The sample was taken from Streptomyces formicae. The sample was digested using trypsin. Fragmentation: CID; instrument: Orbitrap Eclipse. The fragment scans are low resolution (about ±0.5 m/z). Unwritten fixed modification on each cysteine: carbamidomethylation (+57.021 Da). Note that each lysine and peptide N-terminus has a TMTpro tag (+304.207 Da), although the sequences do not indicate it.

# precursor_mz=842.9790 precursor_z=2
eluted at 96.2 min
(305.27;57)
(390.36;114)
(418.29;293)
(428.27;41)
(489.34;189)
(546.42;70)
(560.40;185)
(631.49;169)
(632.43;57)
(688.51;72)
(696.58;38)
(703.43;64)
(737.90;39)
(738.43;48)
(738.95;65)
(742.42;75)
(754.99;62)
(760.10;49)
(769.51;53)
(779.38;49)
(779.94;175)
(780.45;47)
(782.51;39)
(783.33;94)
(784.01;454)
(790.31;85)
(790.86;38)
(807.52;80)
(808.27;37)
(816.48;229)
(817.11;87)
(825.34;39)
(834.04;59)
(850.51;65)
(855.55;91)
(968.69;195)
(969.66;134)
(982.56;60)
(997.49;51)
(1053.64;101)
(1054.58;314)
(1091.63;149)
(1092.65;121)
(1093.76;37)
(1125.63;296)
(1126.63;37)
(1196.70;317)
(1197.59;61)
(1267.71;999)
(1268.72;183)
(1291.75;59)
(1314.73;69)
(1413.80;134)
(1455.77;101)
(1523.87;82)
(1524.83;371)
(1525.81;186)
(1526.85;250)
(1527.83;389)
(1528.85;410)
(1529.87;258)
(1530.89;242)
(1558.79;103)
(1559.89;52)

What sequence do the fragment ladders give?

Since the precursor at m/z 842.9790 has charge 2+, its neutral mass is 1683.943 Da.

y series read C-terminus first; origin at water plus a proton (19.018):
y(n) 632.43: +613.41 = an unassigned stretch
y(n) 703.43: +71.00 = A
y(n) 850.51: +147.08 = F
y(n) 997.49: +146.98 = F
y(n) 1054.58: +57.09 = G
y(n) 1125.63: +71.05 = A
y(n) 1196.70: +71.07 = A
y(n) 1267.71: +71.01 = A
Remaining mass between the last y ion and MH+: 417.24 = L/I with the terminal +304.21

b series, N-terminal residue first, counted from a proton (1.007):
b1 418.29: +417.28 = L/I with the terminal +304.21
b2 489.34: +71.05 = A
b3 560.40: +71.06 = A
b4 631.49: +71.09 = A
b5 688.51: +57.02 = G
b7 982.56: +294.05 = possibly F + F, or F + M(+15.99), or M + Y, or M(+15.99) + M(+15.99)
b8 1053.64: +71.08 = A
b(n) 1314.73: +261.09 = possibly C(+57.02) + T, or F + N, or M(+15.99) + N
b(n) 1413.80: +99.07 = V
What is left from the last b ion to MH+ less water: 253.14 = possibly P + R

Partial sequence: LAAAGFFA[261.09]V[253.14]. L stands for leucine or isoleucine, which have the same mass.

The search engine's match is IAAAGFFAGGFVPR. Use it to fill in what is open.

261.09: GGF, 261.111 by calculation
253.14: PR, 253.154 by calculation
Whole peptide: calculated 1683.942 Da, measured 1683.943.

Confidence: firm
Ions assigned: [(390.36, "a1"), (418.29, "b1"), (489.34, "b2"), (560.40, "b3"), (631.49, "b4"), (632.43, "y6"), (688.51, "b5"), (703.43, "y7"), (807.52, "a6"), (834.04, "parent-H2O 2+"), (850.51, "y8"), (982.56, "b7"), (997.49, "y9"), (1053.64, "b8"), (1054.58, "y10"), (1125.63, "y11"), (1126.63, "y11 iso1"), (1196.70, "y12"), (1197.59, "y12 iso1"), (1267.71, "y13"), (1268.72, "y13 iso1"), (1314.73, "b11"), (1413.80, "b12")]